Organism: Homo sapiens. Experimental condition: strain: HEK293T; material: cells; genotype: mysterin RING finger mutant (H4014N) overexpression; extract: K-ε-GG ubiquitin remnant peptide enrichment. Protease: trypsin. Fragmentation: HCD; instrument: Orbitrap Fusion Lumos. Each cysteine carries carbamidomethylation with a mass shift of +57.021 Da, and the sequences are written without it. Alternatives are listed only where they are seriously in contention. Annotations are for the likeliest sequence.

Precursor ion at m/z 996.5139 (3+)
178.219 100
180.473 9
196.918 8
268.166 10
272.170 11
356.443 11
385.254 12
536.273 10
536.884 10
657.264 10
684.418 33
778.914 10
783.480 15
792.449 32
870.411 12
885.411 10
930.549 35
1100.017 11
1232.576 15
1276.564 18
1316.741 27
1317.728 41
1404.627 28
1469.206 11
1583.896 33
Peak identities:
| m/z | ion |
|---|---|
| 272.170 | y2 |
| 385.254 | y3 |
| 684.418 | y5 |
| 783.480 | y6 |
| 930.549 | y7 |
| 1316.741 | y11 |
| 1583.896 | y14 |
| 792.449 | y14++ |
| 870.411 | b9 |
| 1276.564 | b13 |
| 1404.627 | b14 |
| 268.166 | internal-PGI |
Suggested sequence: YGGPPPDSVYSGVQPGIGTEVFVGK(+114.04)IPR
Reliability: 90%
Lower-ranked matches: none in contention
PTMs: a diglycine remnant of ubiquitin on K25 | Formula: C136H207N35O41 | Precursor mass error: +0.3 ppm | Intensity explained: 51% | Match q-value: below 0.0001 | Measured neutral mass: 2986.520 Da